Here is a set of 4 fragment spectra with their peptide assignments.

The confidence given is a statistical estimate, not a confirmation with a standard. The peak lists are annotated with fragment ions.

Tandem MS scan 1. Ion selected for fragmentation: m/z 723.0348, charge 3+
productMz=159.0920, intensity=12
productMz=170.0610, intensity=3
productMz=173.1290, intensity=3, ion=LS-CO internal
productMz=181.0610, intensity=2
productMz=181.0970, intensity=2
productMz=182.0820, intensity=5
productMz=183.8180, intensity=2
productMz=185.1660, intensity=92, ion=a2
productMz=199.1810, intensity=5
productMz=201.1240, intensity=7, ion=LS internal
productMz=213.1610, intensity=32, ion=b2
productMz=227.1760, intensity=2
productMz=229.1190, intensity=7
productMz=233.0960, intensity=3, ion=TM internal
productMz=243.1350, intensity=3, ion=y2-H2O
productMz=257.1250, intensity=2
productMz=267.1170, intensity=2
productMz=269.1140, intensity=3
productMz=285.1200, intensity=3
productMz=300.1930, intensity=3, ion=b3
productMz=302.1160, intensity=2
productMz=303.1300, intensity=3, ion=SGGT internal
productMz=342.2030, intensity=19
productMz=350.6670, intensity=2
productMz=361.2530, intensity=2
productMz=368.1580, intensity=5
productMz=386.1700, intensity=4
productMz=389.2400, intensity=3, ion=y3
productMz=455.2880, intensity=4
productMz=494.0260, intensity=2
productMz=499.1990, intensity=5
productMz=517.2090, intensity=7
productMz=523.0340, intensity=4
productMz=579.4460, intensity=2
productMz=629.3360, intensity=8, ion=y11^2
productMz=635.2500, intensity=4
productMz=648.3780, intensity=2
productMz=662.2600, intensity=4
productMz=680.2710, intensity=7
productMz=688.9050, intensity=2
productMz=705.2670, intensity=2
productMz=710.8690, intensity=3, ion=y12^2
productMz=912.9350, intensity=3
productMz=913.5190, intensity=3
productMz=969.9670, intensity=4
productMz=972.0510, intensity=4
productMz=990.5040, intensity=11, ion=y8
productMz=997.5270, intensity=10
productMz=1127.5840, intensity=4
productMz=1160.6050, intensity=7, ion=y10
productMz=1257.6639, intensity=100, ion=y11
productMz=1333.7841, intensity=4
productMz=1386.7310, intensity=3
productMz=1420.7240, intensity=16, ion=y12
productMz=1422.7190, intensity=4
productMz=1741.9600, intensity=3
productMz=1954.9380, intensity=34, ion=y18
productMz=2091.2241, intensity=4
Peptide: VLSGGTTMYPGIADRMQKEI
Confidence: good, 90%
Modifications: none
Share of listed intensity explained: 65%
Bonds covered: 7 of 19
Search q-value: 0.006
Stretches of unproven order: V1-L2, G4-M8, G11-I12, A13-Q17, K18-I20

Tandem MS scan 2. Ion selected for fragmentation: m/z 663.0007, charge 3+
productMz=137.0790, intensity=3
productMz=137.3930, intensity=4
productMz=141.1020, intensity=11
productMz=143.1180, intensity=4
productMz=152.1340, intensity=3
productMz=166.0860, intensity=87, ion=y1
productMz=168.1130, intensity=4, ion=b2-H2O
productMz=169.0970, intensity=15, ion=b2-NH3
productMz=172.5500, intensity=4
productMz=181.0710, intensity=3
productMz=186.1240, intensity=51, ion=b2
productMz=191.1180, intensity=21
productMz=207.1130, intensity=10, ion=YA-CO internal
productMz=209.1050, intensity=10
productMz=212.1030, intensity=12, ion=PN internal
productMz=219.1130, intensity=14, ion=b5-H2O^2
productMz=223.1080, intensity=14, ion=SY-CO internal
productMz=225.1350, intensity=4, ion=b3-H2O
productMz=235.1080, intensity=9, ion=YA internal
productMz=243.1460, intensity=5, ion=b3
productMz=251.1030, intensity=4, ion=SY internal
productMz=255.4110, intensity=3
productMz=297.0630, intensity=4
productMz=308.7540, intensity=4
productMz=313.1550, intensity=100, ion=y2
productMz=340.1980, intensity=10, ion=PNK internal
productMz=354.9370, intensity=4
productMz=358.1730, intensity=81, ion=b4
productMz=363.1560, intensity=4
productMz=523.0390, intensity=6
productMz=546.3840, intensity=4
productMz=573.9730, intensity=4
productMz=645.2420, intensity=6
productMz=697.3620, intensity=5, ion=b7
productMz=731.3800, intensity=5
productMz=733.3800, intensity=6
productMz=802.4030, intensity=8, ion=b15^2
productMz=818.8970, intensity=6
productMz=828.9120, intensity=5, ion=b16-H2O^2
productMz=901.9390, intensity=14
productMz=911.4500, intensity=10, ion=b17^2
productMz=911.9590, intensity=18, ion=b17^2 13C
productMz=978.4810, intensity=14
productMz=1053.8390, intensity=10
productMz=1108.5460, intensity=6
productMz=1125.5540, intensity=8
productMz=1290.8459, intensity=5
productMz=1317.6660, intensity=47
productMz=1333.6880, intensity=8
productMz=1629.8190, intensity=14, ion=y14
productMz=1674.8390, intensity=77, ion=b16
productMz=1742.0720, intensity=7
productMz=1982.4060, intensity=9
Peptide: GKGDPNKPRGKMSSYAFF
Confidence: good, 90%
Modifications: none
Share of listed intensity explained: 69%
Bonds covered: 7 of 17
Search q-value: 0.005
Stretches of unproven order: G1-K2, P5-K7, P8-Y15

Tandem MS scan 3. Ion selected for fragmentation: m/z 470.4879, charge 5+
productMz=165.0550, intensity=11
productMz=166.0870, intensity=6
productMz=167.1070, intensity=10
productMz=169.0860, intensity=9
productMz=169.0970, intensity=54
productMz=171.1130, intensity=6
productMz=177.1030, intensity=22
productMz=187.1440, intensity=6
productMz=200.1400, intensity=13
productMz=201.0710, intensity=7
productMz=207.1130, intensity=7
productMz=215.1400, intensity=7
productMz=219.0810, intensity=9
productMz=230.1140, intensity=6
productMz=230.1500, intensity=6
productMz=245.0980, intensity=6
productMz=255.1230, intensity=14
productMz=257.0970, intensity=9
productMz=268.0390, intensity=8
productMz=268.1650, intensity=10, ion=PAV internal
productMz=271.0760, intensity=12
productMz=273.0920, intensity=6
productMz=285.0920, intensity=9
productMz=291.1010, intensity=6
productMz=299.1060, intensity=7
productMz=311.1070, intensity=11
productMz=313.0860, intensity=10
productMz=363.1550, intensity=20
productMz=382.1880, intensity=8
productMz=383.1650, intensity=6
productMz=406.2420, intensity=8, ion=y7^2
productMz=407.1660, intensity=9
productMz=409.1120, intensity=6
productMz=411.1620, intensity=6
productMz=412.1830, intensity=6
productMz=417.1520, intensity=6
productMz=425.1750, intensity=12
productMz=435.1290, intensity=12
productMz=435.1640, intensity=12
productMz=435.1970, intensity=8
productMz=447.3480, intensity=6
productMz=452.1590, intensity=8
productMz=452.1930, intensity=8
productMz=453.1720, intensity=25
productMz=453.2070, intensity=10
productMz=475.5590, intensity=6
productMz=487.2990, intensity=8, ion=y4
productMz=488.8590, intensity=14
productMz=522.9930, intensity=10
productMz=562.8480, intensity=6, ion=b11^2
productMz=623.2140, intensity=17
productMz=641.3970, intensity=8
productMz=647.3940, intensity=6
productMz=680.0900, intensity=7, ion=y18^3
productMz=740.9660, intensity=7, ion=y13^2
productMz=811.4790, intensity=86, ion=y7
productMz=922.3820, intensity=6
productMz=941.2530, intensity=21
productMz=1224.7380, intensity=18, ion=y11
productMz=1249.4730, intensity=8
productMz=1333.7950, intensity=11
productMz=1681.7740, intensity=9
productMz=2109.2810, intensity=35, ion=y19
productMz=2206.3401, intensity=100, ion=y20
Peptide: AAPAVQTKTKKTLAKPNIRNVV
Confidence: good, 90%
Modifications: none
Share of listed intensity explained: 34%
Bonds covered: 7 of 21
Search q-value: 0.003
Stretches of unproven order: V5-T9, T12-K15, P16-I18, R19-V22

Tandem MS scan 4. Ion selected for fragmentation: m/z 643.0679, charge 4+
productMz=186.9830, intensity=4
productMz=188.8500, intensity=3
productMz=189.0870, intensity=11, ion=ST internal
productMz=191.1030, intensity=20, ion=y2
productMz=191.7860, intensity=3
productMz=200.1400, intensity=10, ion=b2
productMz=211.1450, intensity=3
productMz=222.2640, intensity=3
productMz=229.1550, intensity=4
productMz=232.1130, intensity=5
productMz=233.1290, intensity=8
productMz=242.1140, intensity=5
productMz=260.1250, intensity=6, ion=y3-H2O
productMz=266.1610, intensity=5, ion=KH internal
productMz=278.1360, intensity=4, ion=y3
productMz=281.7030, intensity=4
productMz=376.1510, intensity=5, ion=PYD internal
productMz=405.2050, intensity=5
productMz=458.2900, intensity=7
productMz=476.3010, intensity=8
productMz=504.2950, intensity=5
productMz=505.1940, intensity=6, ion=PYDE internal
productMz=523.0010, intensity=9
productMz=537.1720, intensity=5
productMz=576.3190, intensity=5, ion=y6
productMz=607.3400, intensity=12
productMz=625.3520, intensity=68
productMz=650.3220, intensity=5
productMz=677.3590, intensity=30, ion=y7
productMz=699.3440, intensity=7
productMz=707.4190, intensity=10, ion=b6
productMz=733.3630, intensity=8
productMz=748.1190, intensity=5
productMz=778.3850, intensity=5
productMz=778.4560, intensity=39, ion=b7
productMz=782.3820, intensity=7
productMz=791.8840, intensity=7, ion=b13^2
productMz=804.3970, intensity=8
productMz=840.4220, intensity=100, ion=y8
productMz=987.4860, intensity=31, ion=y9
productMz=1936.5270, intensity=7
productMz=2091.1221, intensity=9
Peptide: AKHKELAPYDENWFYTRAASTA
Confidence: good, 90%
Modifications: none
Share of listed intensity explained: 56%
Bonds covered: 9 of 21
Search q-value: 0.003
Stretches of unproven order: A1-K2, H3-L6, P8-W13, R17-A19, T21-A22

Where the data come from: This one is from Homo sapiens. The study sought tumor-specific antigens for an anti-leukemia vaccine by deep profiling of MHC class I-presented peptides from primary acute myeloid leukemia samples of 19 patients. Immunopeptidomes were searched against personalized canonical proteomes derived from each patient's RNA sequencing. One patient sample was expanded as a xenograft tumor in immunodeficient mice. The experiment did not involve protease digestion of the sample. The instrument in this experiment was Q Exactive HF.